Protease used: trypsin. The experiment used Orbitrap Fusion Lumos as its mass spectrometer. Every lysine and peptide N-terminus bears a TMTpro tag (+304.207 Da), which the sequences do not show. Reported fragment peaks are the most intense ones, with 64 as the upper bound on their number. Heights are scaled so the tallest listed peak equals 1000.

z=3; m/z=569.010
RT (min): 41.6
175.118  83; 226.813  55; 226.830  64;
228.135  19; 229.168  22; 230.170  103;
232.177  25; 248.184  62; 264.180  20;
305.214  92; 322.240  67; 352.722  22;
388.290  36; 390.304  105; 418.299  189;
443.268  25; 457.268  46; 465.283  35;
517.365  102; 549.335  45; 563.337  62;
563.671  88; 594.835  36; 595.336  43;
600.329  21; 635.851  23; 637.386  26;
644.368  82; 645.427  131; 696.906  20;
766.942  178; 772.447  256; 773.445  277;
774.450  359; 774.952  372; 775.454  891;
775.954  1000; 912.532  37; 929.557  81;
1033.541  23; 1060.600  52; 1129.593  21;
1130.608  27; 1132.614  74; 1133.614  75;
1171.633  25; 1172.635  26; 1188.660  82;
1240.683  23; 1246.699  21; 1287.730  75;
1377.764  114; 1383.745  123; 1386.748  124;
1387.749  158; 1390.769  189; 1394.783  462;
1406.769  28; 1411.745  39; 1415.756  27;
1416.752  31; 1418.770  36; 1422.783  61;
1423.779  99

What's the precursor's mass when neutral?
The calculation (m/z − 1.00728) × 3 returns 1704.008 Da.

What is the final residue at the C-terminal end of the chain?
Arginine [R].

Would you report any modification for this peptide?
Modifications to report: none.

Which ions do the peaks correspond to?
m/z 175.118: y1
m/z 929.557: y5
m/z 465.283: y5++
m/z 1060.600: y6
m/z 1188.660: y7
m/z 594.835: y7++
m/z 1287.730: y8
m/z 644.368: y8++
m/z 418.299: b1
m/z 517.365: b2
m/z 645.427: b3
m/z 457.268: b5++
m/z 352.722: y3-NH3++
m/z 912.532: y5-NH3
m/z 1171.633: y7-NH3
m/z 635.851: y8-NH3++
m/z 390.304: a1
m/z 563.337: prec-NH3+++
m/z 305.214: tag ion
m/z 563.671: prec-NH3+++ iso1
m/z 595.336: y7++ iso1
m/z 1172.635: y7-NH3 iso1

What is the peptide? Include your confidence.
* IVQMHANKR	near certain, 99%

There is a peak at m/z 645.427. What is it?
The signal at m/z 645.427 corresponds to b3, namely the first 3 residues (IVQ), charge 1+.

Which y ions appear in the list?
y1, y5, y6, y7 and y8.